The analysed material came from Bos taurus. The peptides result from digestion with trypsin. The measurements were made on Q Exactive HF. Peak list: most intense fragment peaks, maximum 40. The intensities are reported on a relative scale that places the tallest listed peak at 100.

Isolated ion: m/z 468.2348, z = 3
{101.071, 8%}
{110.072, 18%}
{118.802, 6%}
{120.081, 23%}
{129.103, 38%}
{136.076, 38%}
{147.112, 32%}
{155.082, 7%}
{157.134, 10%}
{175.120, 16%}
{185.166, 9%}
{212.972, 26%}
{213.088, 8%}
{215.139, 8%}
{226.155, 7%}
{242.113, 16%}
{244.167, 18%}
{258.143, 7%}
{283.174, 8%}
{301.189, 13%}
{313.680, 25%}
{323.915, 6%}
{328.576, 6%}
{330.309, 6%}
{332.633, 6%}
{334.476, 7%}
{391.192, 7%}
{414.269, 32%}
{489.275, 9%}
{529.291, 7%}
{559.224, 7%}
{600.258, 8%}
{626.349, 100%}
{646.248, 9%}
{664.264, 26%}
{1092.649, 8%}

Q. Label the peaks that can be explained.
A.
626.35 y6
129.10 y1-H2O
147.11 y1
414.27 y4
664.26 b6
313.68 y6(2+)
244.17 y2
301.19 y3
646.25 b6-H2O
600.26 b6-CH4SO
283.17 y3-H2O
213.09 int PD
529.29 y5
226.16 y2-H2O
155.08 int GP
332.63 b6(2+)

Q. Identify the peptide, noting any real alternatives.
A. DKM(+15.99)DSAIPDLGPK
Estimated confidence: high, 99%

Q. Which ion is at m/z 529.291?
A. The m/z 529.291 peak is y5, meaning the last 5 residues (DLGPK), charge 1+.

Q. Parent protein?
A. TBC1 domain family member 24 (TBC1D24, Q29RJ2), residues 13 to 25.

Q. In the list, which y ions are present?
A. y1, y2, y3, y4, y5 and y6.

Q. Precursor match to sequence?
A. We calculate m/z 468.2343, so the error is +1.1 ppm.